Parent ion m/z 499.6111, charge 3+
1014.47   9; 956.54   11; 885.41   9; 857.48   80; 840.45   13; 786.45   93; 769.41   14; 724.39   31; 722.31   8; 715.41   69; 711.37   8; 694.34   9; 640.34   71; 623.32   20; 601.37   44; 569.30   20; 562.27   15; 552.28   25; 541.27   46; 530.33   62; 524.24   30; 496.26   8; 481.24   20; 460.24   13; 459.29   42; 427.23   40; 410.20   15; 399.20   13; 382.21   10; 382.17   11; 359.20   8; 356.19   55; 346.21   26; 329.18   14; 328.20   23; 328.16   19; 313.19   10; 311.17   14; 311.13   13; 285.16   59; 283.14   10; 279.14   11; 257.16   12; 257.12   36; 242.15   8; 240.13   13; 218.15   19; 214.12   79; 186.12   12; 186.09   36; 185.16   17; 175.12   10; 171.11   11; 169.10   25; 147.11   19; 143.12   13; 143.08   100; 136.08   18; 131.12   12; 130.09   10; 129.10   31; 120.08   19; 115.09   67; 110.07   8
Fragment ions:
147.11 y1 +K
218.15 y2 +A
346.21 y3 +Q
459.29 y4 +L
530.33 y5 +A
601.37 y6 +A
715.41 y7 +N
786.45 y8 +A
857.48 y9 +A
143.08 b2 +AA
214.12 b3 +A
285.16 b4 +A
356.19 b5 +A
427.23 b6 +A
541.27 b7 +N
640.34 b8 +V
711.37 b9 +A
129.10 y1-H2O
130.09 y1-NH3
328.20 y3-H2O
329.18 y3-NH3
769.41 y8-NH3
524.24 b7-NH3
623.32 b8-NH3
694.34 b9-NH3
115.09 a2
186.12 a3
257.16 a4
143.12 internal VA-CO
171.11 internal VA
186.09 internal AN
242.15 internal LQ
257.12 internal AAN
313.19 internal ALQ
328.16 internal AAAN
Best candidate: AAAAAANVAANAALQAK
Certainty: 0.99
Bond coverage: 15 of 16
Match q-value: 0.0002
Order taken from the database: none

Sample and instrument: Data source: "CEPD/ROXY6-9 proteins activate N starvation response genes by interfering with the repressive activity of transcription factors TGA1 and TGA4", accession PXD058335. Material from Arabidopsis thaliana was analysed. Sample conditions: strain: Col-0; material: root; treatment: biotin 150 µM, 1 h; extract: streptavidin pull-down of biotinylated proteins. Proteins were digested with trypsin. MS instrument: Q Exactive HF. Fragment m/z values are singly charged equivalents where a charge could be assigned, and as recorded otherwise.